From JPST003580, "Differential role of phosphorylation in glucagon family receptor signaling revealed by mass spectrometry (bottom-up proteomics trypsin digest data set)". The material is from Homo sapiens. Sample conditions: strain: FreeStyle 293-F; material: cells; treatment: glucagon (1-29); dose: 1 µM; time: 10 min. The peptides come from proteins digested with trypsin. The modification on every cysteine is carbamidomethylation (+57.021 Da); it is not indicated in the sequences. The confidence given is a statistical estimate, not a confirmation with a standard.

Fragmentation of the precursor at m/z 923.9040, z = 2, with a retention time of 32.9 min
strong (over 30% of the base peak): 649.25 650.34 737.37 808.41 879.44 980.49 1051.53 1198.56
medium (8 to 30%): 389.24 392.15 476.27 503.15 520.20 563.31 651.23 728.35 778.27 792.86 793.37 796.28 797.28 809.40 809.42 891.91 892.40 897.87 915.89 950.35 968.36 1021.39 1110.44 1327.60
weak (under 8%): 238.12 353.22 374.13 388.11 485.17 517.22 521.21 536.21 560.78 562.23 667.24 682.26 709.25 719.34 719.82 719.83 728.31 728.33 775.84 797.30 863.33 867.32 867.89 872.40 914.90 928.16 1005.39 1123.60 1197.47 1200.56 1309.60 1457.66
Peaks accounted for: 389.24: y3 +LEK, 476.27: y4 +S, 563.31: y5 +S, 650.34: y6 +S, 737.37: y7 +S, 808.41: y8 +A, 879.44: y9 +A, 980.49: y10 +T, 1051.53: y11 +A, 1198.56: y12 +M[Oxidation], 1327.60: y13 +E, 728.33: y14++ +Q, 792.86: y15++ +E, 392.15: b3 +DFE, 520.20: b4 +Q, 649.25: b5 +E, 796.28: b6 +M[Oxidation], 867.32: b7 +A, 968.36: b8 +T, 1110.44: b10 +AA, 1197.47: b11 +S, 1309.60: y13-H2O, 719.34: y14-H2O++, 719.82: y14-NH3++, 374.13: b3-H2O, 778.27: b6-H2O, 950.35: b8-H2O, 1021.39: b9-H2O, 891.91: prec-CH4SO++, 914.90: prec-H2O++, 719.83: y14-H2O++ isotope
Peptide matches:
* DFEQEM[Oxidation]ATAASSSSLEK - 99%
Modifications: oxidation on M6
Theoretical neutral mass: 1845.7938 Da
Precursor error: -0.2 ppm
Matched intensity: 74%
Cleavages seen: 13 of 16
Neutral mass: 1845.793 Da
Peptide ends: one end was not made by the enzyme
Residues the ladder does not order: D1-F2, L15-K17